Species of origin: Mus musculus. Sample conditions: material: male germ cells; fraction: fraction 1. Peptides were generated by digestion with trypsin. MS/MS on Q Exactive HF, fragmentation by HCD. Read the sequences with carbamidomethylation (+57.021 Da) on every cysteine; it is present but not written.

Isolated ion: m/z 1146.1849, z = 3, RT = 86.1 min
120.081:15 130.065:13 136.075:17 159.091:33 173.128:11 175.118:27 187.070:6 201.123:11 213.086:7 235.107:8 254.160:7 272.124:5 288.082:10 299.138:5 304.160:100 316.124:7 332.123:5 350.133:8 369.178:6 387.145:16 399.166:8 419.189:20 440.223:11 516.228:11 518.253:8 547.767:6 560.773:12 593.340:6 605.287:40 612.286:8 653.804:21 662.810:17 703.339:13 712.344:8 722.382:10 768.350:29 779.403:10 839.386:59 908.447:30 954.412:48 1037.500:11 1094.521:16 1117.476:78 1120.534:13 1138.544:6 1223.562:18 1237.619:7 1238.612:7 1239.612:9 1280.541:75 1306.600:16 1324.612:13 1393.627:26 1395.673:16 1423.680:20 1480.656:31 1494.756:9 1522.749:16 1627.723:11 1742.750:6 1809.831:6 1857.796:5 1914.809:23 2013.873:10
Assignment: GEPRPLEEWETVVGDDFSLYYDAYSVDER
Confidence: 0.99
Other possibilities: nothing close
Elemental formula: C154H218N36O54; Mass error: -2.6 ppm; Matched intensity: 86%; Bond coverage: 23 of 28; Organism: Mus musculus; Order not fixed by the main ion series: G1-E2, P3-R4, P5-E7, G14-D15
Annotated peaks:
- imm. F, 120.081
- imm. Y, 136.075
- imm. W, 159.091
- int(TV-CO), 173.128
- y1, 175.118
- b2, 187.070
- int(TV), 201.123
- int(FS), 235.107
- int(PR), 254.160
- int(VGD), 272.124
- int(GDD), 288.082
- y2, 304.160
- int(DFS-H2O), 332.123
- int(DFS), 350.133
- y3, 419.189
- b4, 440.223
- y4, 518.253
- b9^2, 547.767
- int(PRPLE), 593.340
- y5, 605.287
- b10^2, 612.286
- b11-H2O^2, 653.804
- b11^2, 662.810
- b12-H2O^2, 703.339
- b12^2, 712.344
- int(PRPLEE), 722.382
- y6, 768.350
- b7, 779.403
- y7, 839.386
- b8, 908.447
- y8, 954.412
- b9, 1094.521
- y9, 1117.476
- b10, 1223.562
- y10, 1280.541
- b11-H2O, 1306.600
- b11, 1324.612
- y11, 1393.627
- b12, 1423.680
- y12, 1480.656
- a13, 1494.756
- b13, 1522.749
- y13, 1627.723
- y14, 1742.750
- b16, 1809.831
- y16, 1914.809
- y17, 2013.873